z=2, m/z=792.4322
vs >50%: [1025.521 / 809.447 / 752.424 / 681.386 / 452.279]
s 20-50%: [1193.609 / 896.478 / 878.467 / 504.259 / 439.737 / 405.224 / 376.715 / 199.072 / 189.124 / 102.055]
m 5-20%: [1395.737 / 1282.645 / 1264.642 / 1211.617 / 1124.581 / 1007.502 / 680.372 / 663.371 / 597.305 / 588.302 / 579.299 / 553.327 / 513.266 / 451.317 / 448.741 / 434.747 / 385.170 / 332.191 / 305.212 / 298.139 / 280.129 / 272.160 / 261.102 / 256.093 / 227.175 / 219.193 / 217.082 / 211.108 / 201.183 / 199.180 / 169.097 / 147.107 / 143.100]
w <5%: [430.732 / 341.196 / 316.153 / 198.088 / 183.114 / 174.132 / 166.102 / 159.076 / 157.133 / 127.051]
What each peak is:
| m/z | ion |
|---|---|
| 189.124 | y2 +LG |
| 452.279 | b1 +[iTRAQ8plex]-F |
| 553.327 | b2 +T |
| 681.386 | b3 +Q |
| 752.424 | b4 +A |
| 809.447 | b5 +G |
| 896.478 | b6 +S |
| 1025.521 | b7 +E |
| 1124.581 | b8 +V |
| 1211.617 | b9 +S |
| 1282.645 | b10 +A |
| 1395.737 | b11 +L |
| 663.371 | b3-H2O |
| 878.467 | b6-H2O |
| 1007.502 | b7-H2O |
| 1193.609 | b9-H2O |
| 1264.642 | b10-H2O |
| 159.076 | int SA |
| 199.072 | int SE-H2O |
| 199.180 | int LL-CO |
| 217.082 | int SE |
| 227.175 | int LL |
| 272.160 | int SAL |
| 102.055 | immonium E |
| 305.212 | whole tag |
Peptide matches:
1. [iTRAQ8plex]-FTQAGSEVSALLG	0.99
Formula: C63[13C]7H114N17[15N]O23; Calculated monoisotopic mass: 1582.8509 Da; Precursor error: -0.7 ppm; Share of listed intensity explained: 65%; Bonds covered: 11 of 12; Observed mass: 1582.850 Da; Cleavage: one end was not made by the enzyme; Residues the ladder does not order: L12-G13

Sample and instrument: Proteins were subjected to digestion with trypsin. MS/MS acquired on Q Exactive.